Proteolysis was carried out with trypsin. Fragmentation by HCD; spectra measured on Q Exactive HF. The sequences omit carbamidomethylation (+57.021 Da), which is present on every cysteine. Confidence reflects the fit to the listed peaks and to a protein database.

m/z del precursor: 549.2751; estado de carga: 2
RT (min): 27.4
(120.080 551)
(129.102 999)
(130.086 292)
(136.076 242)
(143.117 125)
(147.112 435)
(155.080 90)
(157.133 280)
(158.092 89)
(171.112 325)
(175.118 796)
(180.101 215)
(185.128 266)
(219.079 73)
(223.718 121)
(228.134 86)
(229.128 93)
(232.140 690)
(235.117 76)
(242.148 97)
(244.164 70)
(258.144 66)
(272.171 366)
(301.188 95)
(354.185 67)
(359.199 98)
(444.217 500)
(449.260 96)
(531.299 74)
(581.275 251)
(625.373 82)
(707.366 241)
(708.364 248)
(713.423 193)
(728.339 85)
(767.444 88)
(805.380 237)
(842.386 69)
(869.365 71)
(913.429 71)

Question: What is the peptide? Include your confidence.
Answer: LAANFHPDGR (confidence 99%)

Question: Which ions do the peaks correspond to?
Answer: 175.118: y1; 232.140: y2; 120.080: imm(F); 444.217: y4; 157.133: a2; 185.128: b2; 581.275: y5; 158.092: y1-NH3; 728.339: y6; 235.117: internal HP; 913.429: y8; 842.386: y7